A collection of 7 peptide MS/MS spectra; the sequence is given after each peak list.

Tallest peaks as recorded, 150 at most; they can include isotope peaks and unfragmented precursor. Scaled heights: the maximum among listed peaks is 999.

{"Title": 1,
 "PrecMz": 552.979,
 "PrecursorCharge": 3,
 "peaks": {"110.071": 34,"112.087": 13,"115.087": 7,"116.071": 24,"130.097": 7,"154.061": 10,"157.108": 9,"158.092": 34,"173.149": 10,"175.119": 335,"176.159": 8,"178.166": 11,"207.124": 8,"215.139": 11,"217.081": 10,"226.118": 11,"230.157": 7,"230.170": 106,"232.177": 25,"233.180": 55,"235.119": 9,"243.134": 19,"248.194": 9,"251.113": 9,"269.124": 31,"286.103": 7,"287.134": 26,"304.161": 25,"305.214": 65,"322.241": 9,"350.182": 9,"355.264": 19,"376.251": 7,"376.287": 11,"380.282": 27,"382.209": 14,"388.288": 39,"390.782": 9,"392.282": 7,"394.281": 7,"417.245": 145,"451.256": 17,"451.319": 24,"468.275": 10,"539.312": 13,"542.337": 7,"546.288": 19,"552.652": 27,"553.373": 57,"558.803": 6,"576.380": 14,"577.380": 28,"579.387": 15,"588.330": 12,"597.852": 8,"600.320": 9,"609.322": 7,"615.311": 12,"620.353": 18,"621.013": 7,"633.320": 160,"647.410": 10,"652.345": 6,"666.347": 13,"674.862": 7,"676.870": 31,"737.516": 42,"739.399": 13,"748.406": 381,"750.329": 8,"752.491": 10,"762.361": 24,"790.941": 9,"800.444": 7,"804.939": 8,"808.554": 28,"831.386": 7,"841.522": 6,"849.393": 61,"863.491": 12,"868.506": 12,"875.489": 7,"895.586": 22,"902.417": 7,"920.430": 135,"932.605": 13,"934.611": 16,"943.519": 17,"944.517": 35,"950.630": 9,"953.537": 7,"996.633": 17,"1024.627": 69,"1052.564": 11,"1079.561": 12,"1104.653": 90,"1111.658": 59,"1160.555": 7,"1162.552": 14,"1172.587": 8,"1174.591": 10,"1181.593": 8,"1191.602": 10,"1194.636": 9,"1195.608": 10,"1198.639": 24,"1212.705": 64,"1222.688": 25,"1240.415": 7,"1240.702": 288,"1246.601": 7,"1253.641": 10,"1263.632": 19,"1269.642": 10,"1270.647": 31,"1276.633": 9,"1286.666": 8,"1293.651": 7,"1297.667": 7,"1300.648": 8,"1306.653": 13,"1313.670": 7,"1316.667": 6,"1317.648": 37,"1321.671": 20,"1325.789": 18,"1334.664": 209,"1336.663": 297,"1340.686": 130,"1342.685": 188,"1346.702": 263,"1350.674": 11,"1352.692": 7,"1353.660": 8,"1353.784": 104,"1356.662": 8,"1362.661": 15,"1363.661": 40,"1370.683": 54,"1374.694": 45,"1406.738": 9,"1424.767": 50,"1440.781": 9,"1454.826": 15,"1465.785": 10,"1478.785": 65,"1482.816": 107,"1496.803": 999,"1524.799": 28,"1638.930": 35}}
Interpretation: (+304.21)-K(+304.21)GAMDELER - 0.95
Annotation: y1 at 175.119, y2 at 304.161, y3 at 417.245, y4 at 546.288, y8 at 920.430, b1 at 737.516, b4 at 996.633, b5 at 1111.658, b6 at 1240.702, b7 at 1353.784, b8 at 1482.816, y1-H2O at 157.108, y1-NH3 at 158.092, y2-NH3 at 287.134, y8-H2O at 902.417, b6-H2O at 1222.688, b8-NH3 at 1465.785, a8 at 1454.826, imm(R-NH3) at 112.087, tag ion at 305.214

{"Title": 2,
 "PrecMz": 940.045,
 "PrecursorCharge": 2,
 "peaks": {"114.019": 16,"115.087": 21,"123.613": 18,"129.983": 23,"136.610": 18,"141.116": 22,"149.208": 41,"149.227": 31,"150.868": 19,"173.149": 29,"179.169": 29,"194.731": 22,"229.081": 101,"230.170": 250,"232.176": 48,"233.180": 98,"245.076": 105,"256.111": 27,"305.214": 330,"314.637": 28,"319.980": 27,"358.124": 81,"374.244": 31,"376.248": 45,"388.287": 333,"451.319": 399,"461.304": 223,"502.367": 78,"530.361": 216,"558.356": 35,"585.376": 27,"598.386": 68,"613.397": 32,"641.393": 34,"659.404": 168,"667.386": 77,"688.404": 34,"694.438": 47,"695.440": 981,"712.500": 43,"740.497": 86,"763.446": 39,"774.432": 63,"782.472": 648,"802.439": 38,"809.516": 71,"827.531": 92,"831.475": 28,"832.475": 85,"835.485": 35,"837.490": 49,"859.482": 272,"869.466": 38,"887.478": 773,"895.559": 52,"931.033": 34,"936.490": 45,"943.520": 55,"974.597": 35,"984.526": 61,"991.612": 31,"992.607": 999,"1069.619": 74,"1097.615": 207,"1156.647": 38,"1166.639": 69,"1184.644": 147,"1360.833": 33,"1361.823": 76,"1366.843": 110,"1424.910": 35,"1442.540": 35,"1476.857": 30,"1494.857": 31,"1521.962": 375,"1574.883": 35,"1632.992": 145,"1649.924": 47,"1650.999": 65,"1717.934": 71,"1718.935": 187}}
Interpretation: (+42.01)-ADEPK(+304.21)PISPFK(+304.21) - 0.99
Annotation: y1 at 451.319, y2 at 598.386, y3 at 695.440, y4 at 782.472, y5 at 895.559, y6 at 992.607, y7 at 1424.910, y8 at 1521.962, y9 at 1650.999, b2 at 229.081, b3 at 358.124, b5 at 887.478, b6 at 984.526, b7 at 1097.615, b8 at 1184.644, y6-H2O at 974.597, y9-H2O at 1632.992, b5-H2O at 869.466, b8-H2O at 1166.639, a5 at 859.482, a7 at 1069.619, a8 at 1156.647, precursor-H2O++ at 931.033, internal DE at 245.076, internal PK(+304.21)-CO at 502.367, internal PK(+304.21) at 530.361, internal EPK(+304.21)-H2O at 641.393, internal EPK(+304.21) at 659.404, internal PK(+304.21)PI at 740.497, internal DEPK(+304.21) at 774.432, internal PK(+304.21)PIS at 827.531, tag ion at 305.214

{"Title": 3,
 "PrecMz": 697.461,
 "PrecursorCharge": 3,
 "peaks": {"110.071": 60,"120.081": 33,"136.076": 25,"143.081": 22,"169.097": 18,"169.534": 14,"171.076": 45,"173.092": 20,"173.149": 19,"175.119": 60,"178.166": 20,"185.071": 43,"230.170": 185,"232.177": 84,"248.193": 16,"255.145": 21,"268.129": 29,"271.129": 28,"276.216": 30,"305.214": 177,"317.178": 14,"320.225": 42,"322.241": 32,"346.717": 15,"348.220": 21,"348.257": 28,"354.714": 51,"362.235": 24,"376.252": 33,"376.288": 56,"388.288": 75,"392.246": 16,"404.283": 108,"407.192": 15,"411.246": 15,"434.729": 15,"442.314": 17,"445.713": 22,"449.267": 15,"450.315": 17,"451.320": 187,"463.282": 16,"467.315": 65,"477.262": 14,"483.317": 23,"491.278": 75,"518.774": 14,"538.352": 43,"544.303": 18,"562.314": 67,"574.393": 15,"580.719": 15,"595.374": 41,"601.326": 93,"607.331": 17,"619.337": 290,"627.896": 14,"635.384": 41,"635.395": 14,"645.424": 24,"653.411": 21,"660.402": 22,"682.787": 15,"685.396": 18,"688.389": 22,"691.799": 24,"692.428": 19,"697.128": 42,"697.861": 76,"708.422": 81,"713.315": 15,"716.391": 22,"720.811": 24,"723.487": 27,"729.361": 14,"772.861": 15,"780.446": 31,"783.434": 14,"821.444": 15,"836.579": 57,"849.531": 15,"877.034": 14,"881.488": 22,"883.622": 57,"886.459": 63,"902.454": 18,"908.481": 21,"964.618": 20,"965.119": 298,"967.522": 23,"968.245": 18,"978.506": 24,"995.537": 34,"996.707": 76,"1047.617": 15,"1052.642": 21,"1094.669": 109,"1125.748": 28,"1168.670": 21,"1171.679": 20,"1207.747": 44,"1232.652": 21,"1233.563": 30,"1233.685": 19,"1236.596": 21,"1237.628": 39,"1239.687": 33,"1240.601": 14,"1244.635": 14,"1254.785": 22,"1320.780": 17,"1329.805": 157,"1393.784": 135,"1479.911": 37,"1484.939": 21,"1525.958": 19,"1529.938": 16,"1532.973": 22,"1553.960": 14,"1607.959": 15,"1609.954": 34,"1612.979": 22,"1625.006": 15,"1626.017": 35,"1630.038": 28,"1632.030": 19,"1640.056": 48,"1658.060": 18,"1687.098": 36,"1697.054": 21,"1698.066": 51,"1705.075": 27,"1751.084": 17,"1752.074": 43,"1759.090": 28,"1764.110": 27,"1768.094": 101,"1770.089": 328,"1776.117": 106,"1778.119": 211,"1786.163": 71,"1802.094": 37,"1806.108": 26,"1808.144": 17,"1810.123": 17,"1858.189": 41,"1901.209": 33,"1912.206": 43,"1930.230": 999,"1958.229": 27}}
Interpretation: (+304.21)-VK(+304.21)EEIK(+304.21)K(+304.21) - 0.90
Annotation: y1 at 451.320, y2 at 883.622, y2++ at 442.314, y3 at 996.707, y4 at 1125.748, y5 at 1254.785, y5++ at 627.896, y6 at 1687.098, b1 at 404.283, b2 at 836.579, b3++ at 483.317, b4 at 1094.669, b5 at 1207.747, b6 at 1640.056, b5-H2O++ at 595.374, a1 at 376.288, tag ion at 305.214

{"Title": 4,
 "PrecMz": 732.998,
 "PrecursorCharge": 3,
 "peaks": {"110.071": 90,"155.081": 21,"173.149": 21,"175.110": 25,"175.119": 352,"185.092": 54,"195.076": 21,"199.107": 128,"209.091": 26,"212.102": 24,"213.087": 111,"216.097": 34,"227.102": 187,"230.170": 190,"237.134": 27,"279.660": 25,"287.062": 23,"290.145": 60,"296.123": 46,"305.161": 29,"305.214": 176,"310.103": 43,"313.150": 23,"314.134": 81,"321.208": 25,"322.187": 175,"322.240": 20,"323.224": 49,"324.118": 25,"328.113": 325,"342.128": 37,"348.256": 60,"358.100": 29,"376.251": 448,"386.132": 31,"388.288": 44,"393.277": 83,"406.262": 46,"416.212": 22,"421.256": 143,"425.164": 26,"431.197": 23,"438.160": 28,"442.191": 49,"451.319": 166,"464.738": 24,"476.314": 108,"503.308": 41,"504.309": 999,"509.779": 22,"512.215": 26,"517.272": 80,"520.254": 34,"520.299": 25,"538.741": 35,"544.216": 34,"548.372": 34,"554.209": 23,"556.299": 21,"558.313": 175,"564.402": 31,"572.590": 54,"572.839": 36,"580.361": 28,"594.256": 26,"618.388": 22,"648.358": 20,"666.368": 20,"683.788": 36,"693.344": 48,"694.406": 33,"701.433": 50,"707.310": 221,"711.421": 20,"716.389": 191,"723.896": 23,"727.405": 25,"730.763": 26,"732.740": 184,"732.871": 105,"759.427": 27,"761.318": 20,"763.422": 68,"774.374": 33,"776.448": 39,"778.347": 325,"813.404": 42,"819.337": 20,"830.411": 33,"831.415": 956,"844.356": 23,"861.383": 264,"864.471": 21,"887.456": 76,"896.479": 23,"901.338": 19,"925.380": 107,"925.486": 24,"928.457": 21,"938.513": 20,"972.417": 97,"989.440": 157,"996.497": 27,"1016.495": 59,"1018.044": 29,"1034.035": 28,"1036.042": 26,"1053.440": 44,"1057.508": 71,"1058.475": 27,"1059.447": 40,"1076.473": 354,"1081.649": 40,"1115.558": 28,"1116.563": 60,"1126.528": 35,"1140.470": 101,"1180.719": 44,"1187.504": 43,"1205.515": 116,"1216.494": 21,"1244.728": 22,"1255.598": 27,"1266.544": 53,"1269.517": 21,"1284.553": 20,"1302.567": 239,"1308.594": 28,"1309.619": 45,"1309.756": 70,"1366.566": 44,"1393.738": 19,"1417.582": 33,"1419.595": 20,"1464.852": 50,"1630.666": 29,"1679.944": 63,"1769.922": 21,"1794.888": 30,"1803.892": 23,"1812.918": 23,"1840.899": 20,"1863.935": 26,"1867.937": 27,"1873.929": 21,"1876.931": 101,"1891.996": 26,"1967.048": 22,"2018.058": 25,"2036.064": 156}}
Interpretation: [+304.2071]-AQPDDPESQM[+15.9949]AC[+45.9877]HVFR - 0.90
Annotation: y1 at 175.119, y2 at 322.187, y3 at 421.256, y4 at 558.313, y4++ at 279.660, y5 at 707.310, y6 at 778.347, y7 at 925.380, y8 at 1053.440, y9 at 1140.470, y10 at 1269.517, y11 at 1366.566, y11++ at 683.788, b1 at 376.251, b2 at 504.309, b4 at 716.389, b5 at 831.415, b7 at 1057.508, y2-NH3 at 305.161, y6-NH3 at 761.318, y7-CH4SO at 861.383, y8-CH4SO at 989.440, y9-CH4SO at 1076.473, y10-CH4SO at 1205.515, y11-CH4SO at 1302.567, b5-H2O at 813.404, b8-H2O at 1126.528, a1 at 348.256, a2 at 476.314, internal PD-CO at 185.092, internal PE-CO at 199.107, internal PE-H2O at 209.091, internal PD at 213.087, internal SQ at 216.097, internal PE at 227.102, internal HV at 237.134, internal C[+45.9877]H at 287.062, internal PES-H2O at 296.123, internal PES at 314.134, internal DPE-H2O at 324.118, internal PDD at 328.113, internal DPE at 342.128, internal AC[+45.9877]H at 358.100, internal C[+45.9877]HV at 386.132, internal PDDP at 425.164, internal PESQ at 442.191, internal PDDPE at 554.209, imm(H) at 110.071, tag ion at 305.214

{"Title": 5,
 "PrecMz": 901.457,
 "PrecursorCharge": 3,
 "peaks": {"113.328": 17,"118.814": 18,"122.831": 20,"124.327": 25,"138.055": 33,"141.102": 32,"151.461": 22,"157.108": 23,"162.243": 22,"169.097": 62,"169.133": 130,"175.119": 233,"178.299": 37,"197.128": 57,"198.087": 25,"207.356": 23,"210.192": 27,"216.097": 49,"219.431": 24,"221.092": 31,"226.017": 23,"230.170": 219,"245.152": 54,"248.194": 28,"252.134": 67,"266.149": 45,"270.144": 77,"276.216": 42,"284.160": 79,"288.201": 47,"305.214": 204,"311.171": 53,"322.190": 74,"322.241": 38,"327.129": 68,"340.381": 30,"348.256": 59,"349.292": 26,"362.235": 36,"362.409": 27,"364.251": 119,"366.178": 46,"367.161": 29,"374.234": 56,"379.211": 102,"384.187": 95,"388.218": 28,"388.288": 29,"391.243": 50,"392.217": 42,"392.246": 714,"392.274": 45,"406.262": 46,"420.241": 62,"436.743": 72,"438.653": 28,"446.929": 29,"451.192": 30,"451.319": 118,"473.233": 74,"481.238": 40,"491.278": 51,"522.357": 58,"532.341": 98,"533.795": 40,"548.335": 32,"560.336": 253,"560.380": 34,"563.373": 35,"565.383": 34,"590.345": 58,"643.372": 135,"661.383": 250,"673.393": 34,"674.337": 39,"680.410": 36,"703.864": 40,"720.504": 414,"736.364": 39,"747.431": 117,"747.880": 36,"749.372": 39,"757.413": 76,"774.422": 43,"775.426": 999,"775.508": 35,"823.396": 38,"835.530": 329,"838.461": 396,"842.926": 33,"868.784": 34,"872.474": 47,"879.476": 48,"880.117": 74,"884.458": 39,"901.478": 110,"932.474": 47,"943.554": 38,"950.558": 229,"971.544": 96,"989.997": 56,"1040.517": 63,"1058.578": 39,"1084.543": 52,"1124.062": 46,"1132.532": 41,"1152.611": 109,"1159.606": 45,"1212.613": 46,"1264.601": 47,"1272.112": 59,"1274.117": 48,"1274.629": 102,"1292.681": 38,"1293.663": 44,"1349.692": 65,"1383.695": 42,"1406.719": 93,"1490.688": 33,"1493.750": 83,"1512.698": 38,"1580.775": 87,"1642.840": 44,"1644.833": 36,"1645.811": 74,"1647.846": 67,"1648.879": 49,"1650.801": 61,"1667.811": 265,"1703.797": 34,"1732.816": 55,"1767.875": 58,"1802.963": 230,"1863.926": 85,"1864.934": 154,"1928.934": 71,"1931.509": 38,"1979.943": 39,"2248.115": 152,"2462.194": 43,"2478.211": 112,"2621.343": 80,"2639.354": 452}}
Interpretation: (+304.21)-SPATNPVSSSGGGM(+15.99)SDDDK(+304.21)IR - 0.99
Annotation: y1 at 175.119, y2 at 288.201, y3 at 720.504, y4 at 835.530, y5 at 950.558, y7 at 1152.611, b1 at 392.246, b3 at 560.336, b4 at 661.383, b5 at 775.426, b6 at 872.474, b7 at 971.544, b8 at 1058.578, y1-H2O at 157.108, y9-CH4SO at 1292.681, y10-CH4SO at 1349.692, y11-CH4SO at 1406.719, y12-CH4SO at 1493.750, y13-CH4SO at 1580.775, y14-CH4SO at 1667.811, y16-CH4SO at 1863.926, b4-H2O at 643.372, b5-H2O at 757.413, a1 at 364.251, a3 at 532.341, a5 at 747.431, a7 at 943.554, precursor-CH4SO+++ at 880.117, internal PAT-H2O at 252.134, internal PVS-H2O at 266.149, internal PAT at 270.144, internal PVS at 284.160, internal NPV at 311.171, internal PATN at 384.187, internal PATNP at 481.238, tag ion at 305.214, y16-CH4SO isotope at 1864.934

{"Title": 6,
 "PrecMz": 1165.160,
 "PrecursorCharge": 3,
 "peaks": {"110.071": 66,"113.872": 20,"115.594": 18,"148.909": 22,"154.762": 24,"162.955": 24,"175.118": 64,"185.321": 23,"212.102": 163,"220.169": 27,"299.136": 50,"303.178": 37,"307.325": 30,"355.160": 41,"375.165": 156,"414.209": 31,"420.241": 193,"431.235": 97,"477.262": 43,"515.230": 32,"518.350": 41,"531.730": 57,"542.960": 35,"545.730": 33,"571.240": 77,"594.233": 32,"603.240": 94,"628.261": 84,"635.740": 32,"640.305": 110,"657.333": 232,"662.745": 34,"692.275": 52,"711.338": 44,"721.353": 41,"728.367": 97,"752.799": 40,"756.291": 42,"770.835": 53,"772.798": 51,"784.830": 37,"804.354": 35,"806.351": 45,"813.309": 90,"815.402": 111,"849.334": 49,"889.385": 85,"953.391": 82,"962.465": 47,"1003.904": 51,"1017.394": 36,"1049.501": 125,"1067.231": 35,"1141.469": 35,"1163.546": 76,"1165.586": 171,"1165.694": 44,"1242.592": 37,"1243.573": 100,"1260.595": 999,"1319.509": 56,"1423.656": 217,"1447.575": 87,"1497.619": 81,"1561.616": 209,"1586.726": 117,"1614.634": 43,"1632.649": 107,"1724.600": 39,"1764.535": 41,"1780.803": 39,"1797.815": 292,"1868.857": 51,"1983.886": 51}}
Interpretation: [+304.2071]-DGPM[+15.9949]C[+45.9877]M[+15.9949]HDNQGGAPNYYPNSFSAPEQQR - 0.90
Annotation: y1 at 175.118, y2 at 303.178, y3 at 431.235, y5 at 657.333, y6 at 728.367, y7 at 815.402, y8 at 962.465, y9 at 1049.501, y10 at 1163.546, y11 at 1260.595, y12 at 1423.656, y13 at 1586.726, y15 at 1797.815, y16 at 1868.857, b1 at 420.241, b2 at 477.262, b4 at 721.353, b6 at 1017.394, b10++ at 756.291, b12++ at 813.309, y3-NH3 at 414.209, y5-NH3 at 640.305, y6-NH3 at 711.338, y11-H2O at 1242.592, y11-NH3 at 1243.573, y15-NH3 at 1780.803, b5-CH4SO at 806.351, b6-CH4SO at 953.391, b9-CH4SO at 1319.509, b10-CH4SO at 1447.575, b12-CH4SO at 1561.616, b13-CH4SO at 1632.649, internal PN at 212.102, internal PNS at 299.136, internal PEQ at 355.160, internal PNY at 375.165, imm(H) at 110.071

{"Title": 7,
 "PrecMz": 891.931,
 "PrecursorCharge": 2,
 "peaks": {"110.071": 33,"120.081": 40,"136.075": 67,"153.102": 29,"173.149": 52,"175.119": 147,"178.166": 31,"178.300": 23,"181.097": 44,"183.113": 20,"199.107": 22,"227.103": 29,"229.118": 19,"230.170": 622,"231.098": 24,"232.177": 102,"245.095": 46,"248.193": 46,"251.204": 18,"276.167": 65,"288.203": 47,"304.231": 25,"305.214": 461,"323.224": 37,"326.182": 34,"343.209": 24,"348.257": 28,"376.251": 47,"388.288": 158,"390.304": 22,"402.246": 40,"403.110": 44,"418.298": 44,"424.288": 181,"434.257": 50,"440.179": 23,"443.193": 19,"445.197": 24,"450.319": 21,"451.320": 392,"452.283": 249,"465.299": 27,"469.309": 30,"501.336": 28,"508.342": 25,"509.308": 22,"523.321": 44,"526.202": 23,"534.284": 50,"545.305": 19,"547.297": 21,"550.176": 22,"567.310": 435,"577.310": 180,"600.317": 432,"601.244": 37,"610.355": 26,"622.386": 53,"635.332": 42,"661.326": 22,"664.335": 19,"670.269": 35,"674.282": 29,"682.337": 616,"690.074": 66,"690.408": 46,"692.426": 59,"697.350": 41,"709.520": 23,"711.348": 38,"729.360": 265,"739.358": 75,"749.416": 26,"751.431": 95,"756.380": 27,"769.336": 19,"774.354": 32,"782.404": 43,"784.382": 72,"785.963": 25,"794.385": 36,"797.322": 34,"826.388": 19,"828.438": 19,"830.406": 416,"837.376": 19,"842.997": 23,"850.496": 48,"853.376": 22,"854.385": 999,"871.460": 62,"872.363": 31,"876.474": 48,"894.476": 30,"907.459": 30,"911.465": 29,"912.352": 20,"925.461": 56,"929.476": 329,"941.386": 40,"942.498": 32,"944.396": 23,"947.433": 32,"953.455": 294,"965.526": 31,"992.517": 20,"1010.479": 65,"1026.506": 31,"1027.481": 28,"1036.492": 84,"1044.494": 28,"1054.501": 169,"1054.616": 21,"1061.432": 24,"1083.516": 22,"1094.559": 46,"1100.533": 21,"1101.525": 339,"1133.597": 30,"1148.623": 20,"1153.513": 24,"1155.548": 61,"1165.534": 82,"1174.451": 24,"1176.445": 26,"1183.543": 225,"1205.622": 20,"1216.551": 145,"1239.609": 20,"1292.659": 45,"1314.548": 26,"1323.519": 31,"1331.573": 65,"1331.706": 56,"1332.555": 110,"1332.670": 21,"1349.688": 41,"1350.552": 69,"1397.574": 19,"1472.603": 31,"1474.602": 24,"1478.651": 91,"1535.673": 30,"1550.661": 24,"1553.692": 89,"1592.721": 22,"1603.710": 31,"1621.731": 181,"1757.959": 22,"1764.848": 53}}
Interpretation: [+304.2071]-FDDGDVTEC[+45.9877]K[+304.2071] - 0.90
Annotation: y1 at 451.320, y2 at 600.317, y3 at 729.360, y4 at 830.406, y5 at 929.476, y6 at 1044.494, y7 at 1101.525, y8 at 1216.551, y9 at 1331.573, b1 at 452.283, b2 at 567.310, b3 at 682.337, b4 at 739.358, b5 at 854.385, b6 at 953.455, b7 at 1054.501, b8 at 1183.543, y3-H2O at 711.348, y5-H2O at 911.465, y6-NH3 at 1027.481, y7-H2O at 1083.516, b7-H2O at 1036.492, b8-H2O at 1165.534, a1 at 424.288, a5 at 826.388, a6 at 925.461, a7 at 1026.506, a8 at 1155.548, internal TE at 231.098, internal DDGD at 403.110, imm(F) at 120.081, tag ion at 305.214

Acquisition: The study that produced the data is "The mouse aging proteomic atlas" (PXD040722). This sample is of Mus musculus origin. The peptides result from digestion with trypsin. Acquired on Orbitrap Fusion Lumos.